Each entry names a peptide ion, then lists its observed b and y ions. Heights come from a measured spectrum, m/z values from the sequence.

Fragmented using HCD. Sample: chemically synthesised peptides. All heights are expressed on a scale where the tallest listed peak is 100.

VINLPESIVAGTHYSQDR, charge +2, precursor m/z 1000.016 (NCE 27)
175.119  8 [y1]
213.160  12 [b2]
290.146  2 [y2]
327.203  100 [b3]
418.204  2 [y3]
440.287  24 [b4]
505.237  10 [y4]
537.340  1 [b5]
666.382  2 [b6]
667.328  2 [y12^2+]
668.300  9 [y5]
753.414  7 [b7]
780.376  63 [y14^2+]
805.359  10 [y6]
836.918  15 [y15^2+]
866.498  6 [b8]
893.940  20 [y16^2+]
906.406  6 [y7]
950.482  5 [y17^2+]
963.428  30 [y8]
1034.465  32 [y9]
1036.604  3 [b10]
1133.533  31 [y10]
1246.617  7 [y11]
1331.732  2 [b13]
1333.650  9 [y12]
1462.692  6 [y13]
1494.795  2 [b14]
1559.745  80 [y14]
1672.829  2 [y15]
1786.872  2 [y16]
1824.913  1 [b17]

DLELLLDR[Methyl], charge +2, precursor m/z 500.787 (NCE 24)
189.135  10 [y1]
229.118  71 [b2]
265.668  6 [y4^2+]
304.162  24 [y2]
358.161  70 [b3]
386.732  4 [y6^2+]
417.246  71 [y3]
471.245  29 [b4]
530.330  93 [y4]
584.329  11 [b5]
643.414  96 [y5]
697.413  1 [b6]
772.456  100 [y6]

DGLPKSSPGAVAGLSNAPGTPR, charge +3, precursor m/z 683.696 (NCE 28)
173.056  2 [b2]
175.119  5 [y1]
264.150  8 [y5^2+]
272.172  24 [y2]
286.140  22 [b3]
373.219  3 [y3]
383.193  2 [b4]
420.217  2 [b9^2+]
430.241  4 [y4]
455.735  20 [b10^2+]
456.749  3 [y9^2+]
505.269  30 [b11^2+]
520.778  3 [y11^2+]
527.294  100 [y5]
540.788  18 [b12^2+]
569.299  28 [b13^2+]
598.331  28 [y6]
625.841  5 [b14^2+]
669.357  8 [b15^2+]
685.352  5 [b7]
712.374  40 [y7]
726.378  2 [b16^2+]
761.897  30 [b17^2+]
799.406  66 [y8]
839.426  8 [b9]
882.474  4 [y19^2+]
910.463  46 [b10]
912.490  13 [y9]
969.511  40 [y10]
1009.531  13 [b11]
1040.548  16 [y11]
1080.568  7 [b12]
1137.590  14 [b13]
1139.617  2 [y12]
1250.674  2 [b14]

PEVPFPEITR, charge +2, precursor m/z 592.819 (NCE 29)
227.103  69 [b2]
308.177  1 [y5^2+]
326.171  29 [b3]
381.711  1 [y6^2+]
389.251  2 [y3]
430.237  5 [y7^2+]
479.771  5 [y8^2+]
615.346  12 [y5]
762.414  4 [y6]
859.467  100 [y7]
958.536  12 [y8]
1087.578  5 [y9]

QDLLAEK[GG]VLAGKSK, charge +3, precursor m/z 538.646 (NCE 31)
147.113  6 [y1]
234.145  17 [y2]
244.093  17 [b2]
245.653  4 [y5^2+]
302.195  11 [y6^2+]
351.729  3 [y7^2+]
357.177  15 [b3]
362.240  5 [y3]
419.261  43 [y4]
456.743  1 [b7^2+]
470.261  5 [b4]
472.798  22 [y8^2+]
490.298  86 [y5]
537.319  21 [y9^2+]
541.298  3 [b5]
572.838  93 [y10^2+]
603.382  100 [y6]
629.380  49 [y11^2+]
670.341  7 [b6]
685.922  24 [y12^2+]
702.451  37 [y7]
734.412  5 [b13^2+]
743.435  18 [y13^2+]
944.589  6 [y8]
1073.631  5 [y9]
1144.668  4 [y10]

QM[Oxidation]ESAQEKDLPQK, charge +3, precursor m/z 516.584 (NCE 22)
147.113  6 [y1]
276.101  6 [b2]
364.719  6 [y6^2+]
372.224  12 [y3]
429.240  6 [y7^2+]
485.308  9 [y4]
493.269  21 [y8^2+]
528.788  39 [y9^2+]
532.222  6 [b9^2+]
572.304  70 [y10^2+]
600.335  6 [y5]
636.825  100 [y11^2+]
701.319  6 [b12^2+]
710.343  6 [y12^2+]

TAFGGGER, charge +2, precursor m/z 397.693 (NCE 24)
173.092  39 [b2]
175.119  3 [y1]
311.651  25 [y6^2+]
320.160  2 [b3]
361.183  2 [y3]
418.204  14 [y4]
475.226  57 [y5]
622.294  100 [y6]
693.331  6 [y7]

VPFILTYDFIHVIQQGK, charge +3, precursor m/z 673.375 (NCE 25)
197.128  29 [b2]
344.197  19 [b3]
405.235  19 [y7^2+]
457.281  14 [b4]
535.311  10 [y9^2+]
570.365  10 [b5]
573.336  14 [y5]
672.404  19 [y6]
673.861  19 [b11^2+]
723.395  5 [b12^2+]
724.880  57 [y12^2+]
781.422  100 [y13^2+]
809.463  14 [y7]
837.964  52 [y14^2+]
911.499  67 [y15^2+]
949.503  5 [b8]
960.025  14 [y16^2+]

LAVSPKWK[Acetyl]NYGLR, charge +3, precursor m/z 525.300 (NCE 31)
175.119  5 [y1]
185.128  24 [b2]
284.197  4 [b3]
345.224  5 [y3]
489.761  2 [y7^2+]
508.288  4 [y4]
553.809  23 [y8^2+]
602.335  100 [y9^2+]
622.331  9 [y5]
645.851  58 [y10^2+]
695.385  35 [y11^2+]
730.904  37 [y12^2+]
792.436  12 [y6]
978.516  31 [y7]
1106.611  5 [y8]
1203.663  6 [y9]